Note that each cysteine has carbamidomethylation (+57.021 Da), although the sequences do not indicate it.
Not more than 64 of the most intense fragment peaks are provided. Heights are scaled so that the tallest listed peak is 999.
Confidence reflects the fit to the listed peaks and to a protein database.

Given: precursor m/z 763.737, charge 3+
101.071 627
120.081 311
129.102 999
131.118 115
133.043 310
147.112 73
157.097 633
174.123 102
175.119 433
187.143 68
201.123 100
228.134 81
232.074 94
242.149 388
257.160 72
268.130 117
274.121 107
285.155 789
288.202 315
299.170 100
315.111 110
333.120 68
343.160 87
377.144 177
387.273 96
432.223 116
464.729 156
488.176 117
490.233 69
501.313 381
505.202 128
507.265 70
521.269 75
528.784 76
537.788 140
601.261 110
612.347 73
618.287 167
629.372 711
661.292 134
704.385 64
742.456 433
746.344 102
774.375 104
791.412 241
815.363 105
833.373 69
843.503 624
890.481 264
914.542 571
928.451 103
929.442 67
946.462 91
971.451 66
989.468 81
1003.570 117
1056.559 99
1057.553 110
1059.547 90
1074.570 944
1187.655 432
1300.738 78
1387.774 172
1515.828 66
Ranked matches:
* (+43.01)-IQFNDLQSLLCATLQNVLR (0.99)
Bond coverage: 17 of 18; Protein: Importin subunit beta-1 (KPNB1, Q14974); Taxon: Homo sapiens; Precursor neutral mass: 2288.189 Da
Assignments:
a1 129.102
y9 1074.570
b2 285.155
y5 629.372
b1 157.097
imm. Q 101.071
y7 843.503
y8 914.542
y1 175.119
y6 742.456
y10 1187.655
internal LQ 242.149
y4 501.313
y2 288.202
imm. F 120.081
imm. C(cam) 133.043
internal FND 377.144
y12 1387.774
y9^2 537.788
b5 661.292
internal QFND 505.202
b2-NH3 268.130
b3 432.223
y9-NH3 1057.553
internal CAT-H2O 315.111
internal LC 274.121
b6 774.375
internal SL 201.123
y9-H2O 1056.559
y3 387.273
internal CA 232.074
internal NDL 343.160
b8 989.468
y11 1300.738
y9-H2O^2 528.784
y5-NH3 612.347
a2 257.160
internal CAT 333.120
y13 1515.828
b8-H2O 971.451

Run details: The analysed material came from Homo sapiens. The sample: material: cell line; strain: 59M. The digest was prepared with trypsin. Fragmented by HCD.